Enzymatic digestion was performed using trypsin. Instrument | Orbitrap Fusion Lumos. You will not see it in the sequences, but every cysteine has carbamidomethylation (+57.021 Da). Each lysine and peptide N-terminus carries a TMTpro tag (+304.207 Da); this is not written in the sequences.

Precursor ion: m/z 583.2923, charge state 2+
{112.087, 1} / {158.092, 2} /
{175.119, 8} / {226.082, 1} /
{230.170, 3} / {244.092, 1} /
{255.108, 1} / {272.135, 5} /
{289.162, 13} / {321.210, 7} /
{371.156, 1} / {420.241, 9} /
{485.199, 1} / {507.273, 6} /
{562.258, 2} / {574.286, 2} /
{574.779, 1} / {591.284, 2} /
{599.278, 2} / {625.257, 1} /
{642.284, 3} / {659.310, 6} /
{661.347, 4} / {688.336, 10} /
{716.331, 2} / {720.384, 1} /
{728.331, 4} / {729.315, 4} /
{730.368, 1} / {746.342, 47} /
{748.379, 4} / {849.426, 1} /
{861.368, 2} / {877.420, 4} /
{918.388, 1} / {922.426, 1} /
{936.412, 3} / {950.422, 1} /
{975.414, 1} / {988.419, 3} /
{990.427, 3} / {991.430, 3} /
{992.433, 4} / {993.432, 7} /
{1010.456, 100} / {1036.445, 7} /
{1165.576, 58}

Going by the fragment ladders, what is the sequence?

For precursor m/z 583.2923 and charge 2+: neutral mass 1164.570 Da.

The y ladder begins at 19.018 (water plus a proton) and is read from the C-terminus:
y1 175.119: +156.101 = R
y2 289.162: +114.043 = N
y(n) 562.258: +273.096 = tentatively C(+57.02) + L/I, or S + W, order unknown
y(n) 659.310: +97.052 = P
y(n) 746.342: +87.032 = S
From the last y ion up to MH+: 419.24 = D with the terminal +304.21

b series, read from the N-terminus, beginning at a proton (1.007):
b1 420.241: +419.234 = D with the terminal +304.21
b2 507.273: +87.032 = S
b4 661.347: +154.074 = tentatively G + P, order unknown
b5 748.379: +87.032 = S
b6 877.420: +129.041 = E
MH+ minus water minus the last b ion: 270.15 = tentatively N + R, order unknown

Between the cleavages of b 661.347 and y 562.258, by the precursor mass: 57.02 = G

The matched peptide reads DSPGSENR and has a calculated mass of 1164.570 Da.

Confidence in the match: high
Ions assigned: 175.119 [y1 +R] | 289.162 [y2 +N] | 562.258 [y5 +GSE] | 659.310 [y6 +P] | 746.342 [y7 +S] | 420.241 [b1 +D] | 507.273 [b2 +S] | 661.347 [b4 +PG] | 748.379 [b5 +S] | 877.420 [b6 +E] | 158.092 [y1-NH3] | 272.135 [y2-NH3] | 642.284 [y6-NH3] | 728.331 [y7-H2O] | 729.315 [y7-NH3] | 730.368 [b5-H2O] | 720.384 [a5] | 849.426 [a6] | 574.286 [precursor-H2O(2+)] | 574.779 [precursor-NH3(2+)] | 1165.576 [precursor] | 371.156 [internal PGSE] | 485.199 [internal PGSEN] | 112.087 [imm. R-NH3]